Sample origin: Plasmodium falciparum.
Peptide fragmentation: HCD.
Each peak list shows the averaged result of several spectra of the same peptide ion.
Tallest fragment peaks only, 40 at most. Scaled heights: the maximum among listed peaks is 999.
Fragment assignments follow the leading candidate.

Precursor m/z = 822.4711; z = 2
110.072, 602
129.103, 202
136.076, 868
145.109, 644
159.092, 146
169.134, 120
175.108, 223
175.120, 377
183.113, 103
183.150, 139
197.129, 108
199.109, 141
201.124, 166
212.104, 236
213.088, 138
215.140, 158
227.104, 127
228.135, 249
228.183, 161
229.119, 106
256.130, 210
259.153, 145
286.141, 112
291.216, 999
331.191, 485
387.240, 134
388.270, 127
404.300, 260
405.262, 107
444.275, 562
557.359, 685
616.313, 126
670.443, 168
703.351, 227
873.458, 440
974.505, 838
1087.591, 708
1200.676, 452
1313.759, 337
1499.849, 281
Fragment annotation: y1+ = 175.120, y5+ = 616.313, y6+ = 703.351, y8+ = 873.458, y9+ = 974.505, y10+ = 1087.591, y11+ = 1200.676, y12+ = 1313.759, b1+ = 331.191, b2+ = 444.275, b3+ = 557.359, b4+ = 670.443, internal IS-H2O = 183.113, internal LT-H2O = 197.129, internal IS = 201.124, internal LT = 215.140, W immonium = 159.092, tag ion = 145.109
Rank 1: [iTRAQ4plex]-WLLLTGISAQQNR
Match probability: 0.99
Modifications: an iTRAQ 4-plex tag on the N-terminus
Elemental formula: C71[13C]3H122N21[15N]O20
Intensity explained: 54%